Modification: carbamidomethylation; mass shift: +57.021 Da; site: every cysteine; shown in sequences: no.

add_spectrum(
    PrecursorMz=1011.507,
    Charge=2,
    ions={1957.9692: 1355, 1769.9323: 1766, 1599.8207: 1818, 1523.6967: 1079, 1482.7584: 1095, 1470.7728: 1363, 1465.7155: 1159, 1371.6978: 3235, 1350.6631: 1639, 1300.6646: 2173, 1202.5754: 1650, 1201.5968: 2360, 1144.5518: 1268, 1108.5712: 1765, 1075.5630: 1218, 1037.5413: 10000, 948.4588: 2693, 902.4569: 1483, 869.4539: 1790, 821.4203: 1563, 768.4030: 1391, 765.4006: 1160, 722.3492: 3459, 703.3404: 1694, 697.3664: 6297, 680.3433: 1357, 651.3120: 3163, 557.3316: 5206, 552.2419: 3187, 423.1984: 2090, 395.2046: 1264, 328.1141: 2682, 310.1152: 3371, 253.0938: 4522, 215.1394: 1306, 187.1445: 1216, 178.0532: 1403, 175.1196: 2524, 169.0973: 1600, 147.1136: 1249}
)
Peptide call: DHGIEVAVADLSEEPALEK (confidence 99%)
Modified residues: none
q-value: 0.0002
Source protein: Isochorismatase (dhbB2, A0ABY3YX71)
Protein's organism: Streptomyces rimosus
Measured neutral mass: 2020.999 Da
Stretches of unproven order: D1-H2, A9-L11, S12-E14, P15-E18
Peak labels: 147.1136 y1, 557.3316 y5, 902.4569 y8, 1201.5968 y11, 1300.6646 y12, 1371.6978 y13, 1470.7728 y14, 1599.8207 y15, 1769.9323 y17, 253.0938 b2, 310.1152 b3, 423.1984 b4, 552.2419 b5, 651.3120 b6, 722.3492 b7, 821.4203 b8, 395.2046 a4, 169.0973 internal-PA

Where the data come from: Sampled organism(s): Streptomyces rimosus subsp. rimosus. Sample details: material: cells. The protease here was trypsin. Analysis was carried out on Q Exactive HF. The peak lists were processed by MaxQuant, which moves fragments of known charge to their 1+ m/z.